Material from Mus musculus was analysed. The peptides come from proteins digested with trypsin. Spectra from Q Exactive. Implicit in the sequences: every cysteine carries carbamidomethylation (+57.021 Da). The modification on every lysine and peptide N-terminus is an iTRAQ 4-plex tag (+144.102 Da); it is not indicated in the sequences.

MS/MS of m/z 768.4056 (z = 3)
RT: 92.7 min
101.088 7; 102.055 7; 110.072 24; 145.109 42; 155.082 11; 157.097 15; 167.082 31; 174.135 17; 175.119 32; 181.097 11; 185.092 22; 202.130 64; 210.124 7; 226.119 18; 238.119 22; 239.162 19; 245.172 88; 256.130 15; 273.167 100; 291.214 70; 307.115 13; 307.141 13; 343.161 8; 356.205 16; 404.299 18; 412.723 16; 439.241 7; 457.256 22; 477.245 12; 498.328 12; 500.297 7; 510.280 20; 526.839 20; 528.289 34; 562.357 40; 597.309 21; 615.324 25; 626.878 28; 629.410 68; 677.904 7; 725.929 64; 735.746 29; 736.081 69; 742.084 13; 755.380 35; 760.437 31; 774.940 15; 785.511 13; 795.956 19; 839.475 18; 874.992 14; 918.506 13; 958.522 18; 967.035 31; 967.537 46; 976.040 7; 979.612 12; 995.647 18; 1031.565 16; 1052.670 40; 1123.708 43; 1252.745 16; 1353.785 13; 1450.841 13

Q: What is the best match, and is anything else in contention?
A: GAPSASAS[Phospho]PTEAGPLRPQIK
Probability: 99%

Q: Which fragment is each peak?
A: 273.167 is b2 | 245.172 is a2 | 291.214 is y1 | 736.081 is precursor-H3PO4^3+ 13C | 629.410 is y4 | 202.130 is b1 | 725.929 is y12^2+ | 967.537 is y18-H3PO4^2+ 13C | 1123.708 is y9 | 145.109 is tag ion | 1052.670 is y8 | 562.357 is y9^2+ | 755.380 is b8-H3PO4 | 528.289 is b5 | 167.082 is int PS-H2O | 967.035 is y18-H3PO4^2+ | 760.437 is y13-H3PO4^2+ | 735.746 is precursor-H3PO4^3+ | 626.878 is y10^2+ | 615.324 is b6 | 185.092 is int PS | 457.256 is b4 | 238.119 is int APS-H2O | 597.309 is b6-H2O | 526.839 is y8^2+ | 510.280 is b5-H2O | 795.956 is y14-H3PO4^2+ | 995.647 is y7 | 226.119 is int PQ | 839.475 is y15-H3PO4^2+ | 404.299 is y2 | 174.135 is a1 | 1252.745 is y10 | 157.097 is int PS-CO | 256.130 is int APS | 874.992 is y16-H3PO4^2+ | 785.511 is y5 | 1353.785 is y11 | 1450.841 is y12 | 918.506 is y17-H3PO4^2+ | 498.328 is y7^2+ | 155.082 is int GP | 343.161 is int PSAS | 102.055 is immonium E | 500.297 is a5 | 439.241 is b4-H2O

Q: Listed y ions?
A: y1, y2, y4, y5, y7, y8, y9, y10, y11 and y12.

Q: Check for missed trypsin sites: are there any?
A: No missed cleavages.

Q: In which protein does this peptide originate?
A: Transcription factor SOX-8 (Sox8, Q04886), residues 332 to 351.